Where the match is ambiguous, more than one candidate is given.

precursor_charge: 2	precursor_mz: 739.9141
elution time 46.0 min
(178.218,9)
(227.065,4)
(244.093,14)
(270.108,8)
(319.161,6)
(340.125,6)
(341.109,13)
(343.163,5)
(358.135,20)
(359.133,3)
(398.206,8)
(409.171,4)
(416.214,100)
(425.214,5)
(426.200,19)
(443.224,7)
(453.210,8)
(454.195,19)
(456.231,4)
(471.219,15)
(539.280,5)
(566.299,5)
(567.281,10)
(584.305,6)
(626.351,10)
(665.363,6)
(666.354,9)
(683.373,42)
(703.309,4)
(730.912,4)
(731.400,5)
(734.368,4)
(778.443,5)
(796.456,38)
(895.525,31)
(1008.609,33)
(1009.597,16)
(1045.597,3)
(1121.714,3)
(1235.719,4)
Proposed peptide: QDNILVIGPIPGDK
Chance of being right: 0.99
Formula: C66H111N17O21
Monoisotopic mass: 1477.8140 Da
Precursor error: -0.3 ppm
Cleavages seen: 9 of 13
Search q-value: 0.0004
Source protein: Cytochrome f (petA, M9PQX6)
Precursor neutral mass: 1477.814 Da
Stretches of unproven order: Q1-D2, P9-I10, G12-K14
Annotated peaks:
(178.218,9) [?]
(227.065,4) [b2-NH3]
(244.093,14) [b2]
(270.108,8) [int PGD]
(319.161,6) [y3]
(340.125,6) [b3-H2O]
(341.109,13) [b3-NH3]
(343.163,5) [int DNI]
(358.135,20) [b3]
(359.133,3) [?]
(398.206,8) [y4-H2O]
(409.171,4) [?]
(416.214,100) [y4]
(425.214,5) [?]
(426.200,19) [?]
(443.224,7) [a4]
(453.210,8) [b4-H2O]
(454.195,19) [b4-NH3]
(456.231,4) [?]
(471.219,15) [b4]
(539.280,5) [?]
(566.299,5) [b5-H2O]
(567.281,10) [b5-NH3]
(584.305,6) [b5]
(626.351,10) [y6]
(665.363,6) [b6-H2O]
(666.354,9) [?]
(683.373,42) [b6]
(703.309,4) [?]
(730.912,4) [p-H2O 2+]
(731.400,5) [p-NH3 2+]
(734.368,4) [?]
(778.443,5) [b7-H2O]
(796.456,38) [b7]
(895.525,31) [y9]
(1008.609,33) [y10]
(1009.597,16) [?]
(1045.597,3) [b10-H2O]
(1121.714,3) [?]
(1235.719,4) [?]

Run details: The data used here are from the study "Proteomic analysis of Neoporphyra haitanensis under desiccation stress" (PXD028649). Organism(s): Pyropia haitanensis. Enzyme: trypsin. Fragmentation: HCD; instrument: Orbitrap Fusion Lumos.